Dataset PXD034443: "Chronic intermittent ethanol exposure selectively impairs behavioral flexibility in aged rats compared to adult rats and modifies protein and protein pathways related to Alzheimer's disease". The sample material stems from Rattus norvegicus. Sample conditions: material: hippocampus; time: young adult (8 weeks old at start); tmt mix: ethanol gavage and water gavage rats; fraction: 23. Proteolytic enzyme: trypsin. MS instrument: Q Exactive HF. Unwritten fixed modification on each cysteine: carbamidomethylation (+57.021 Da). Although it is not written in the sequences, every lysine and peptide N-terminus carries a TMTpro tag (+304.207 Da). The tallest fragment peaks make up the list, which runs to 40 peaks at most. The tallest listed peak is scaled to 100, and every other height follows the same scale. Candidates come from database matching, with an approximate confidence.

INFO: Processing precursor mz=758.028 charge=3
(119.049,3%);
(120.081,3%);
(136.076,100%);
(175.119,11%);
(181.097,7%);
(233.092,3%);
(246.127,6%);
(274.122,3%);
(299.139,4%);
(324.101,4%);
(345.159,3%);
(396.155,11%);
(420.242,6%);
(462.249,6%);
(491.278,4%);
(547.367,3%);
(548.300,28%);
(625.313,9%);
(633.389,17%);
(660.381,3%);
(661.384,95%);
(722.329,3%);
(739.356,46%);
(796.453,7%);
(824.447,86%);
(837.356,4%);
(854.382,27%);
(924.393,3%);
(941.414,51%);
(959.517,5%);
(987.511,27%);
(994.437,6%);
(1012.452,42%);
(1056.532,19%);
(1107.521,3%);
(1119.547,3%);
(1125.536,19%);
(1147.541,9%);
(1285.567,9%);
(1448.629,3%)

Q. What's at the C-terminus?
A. Arginine, i.e. R.

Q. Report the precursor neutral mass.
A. 2271.062 Da; that is (m/z − 1.00728) times 3.

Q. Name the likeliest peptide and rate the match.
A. DAGIYYCLASN[Deamidated]NYGMVR (99%)

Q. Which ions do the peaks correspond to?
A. 175.12 y1+; 462.25 y4+; 625.31 y5+; 739.36 y6+; 854.38 y7+; 941.41 y8+; 1012.45 y9+; 1125.54 y10+; 1285.57 y11+; 1448.63 y12+; 420.24 b1+; 491.28 b2+; 548.30 b3+; 661.38 b4+; 824.45 b5+; 987.51 b6+; 1147.54 b7+; 722.33 y6-NH3+; 837.36 y7-NH3+; 924.39 y8-NH3+; 994.44 y9-H2O+; 1107.52 y10-H2O+; 633.39 a4+; 796.45 a5+; 959.52 a6+; 1119.55 a7+; 246.13 int(CL-CO); 274.12 int(CL); 324.10 int(YC); 345.16 int(CLA); 136.08 Y immonium

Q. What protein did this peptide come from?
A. Contactin-1 (Cntn1, Q63198), residues 108 to 124.

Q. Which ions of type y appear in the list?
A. y1, y4, y5, y6, y7, y8, y9, y10, y11 and y12.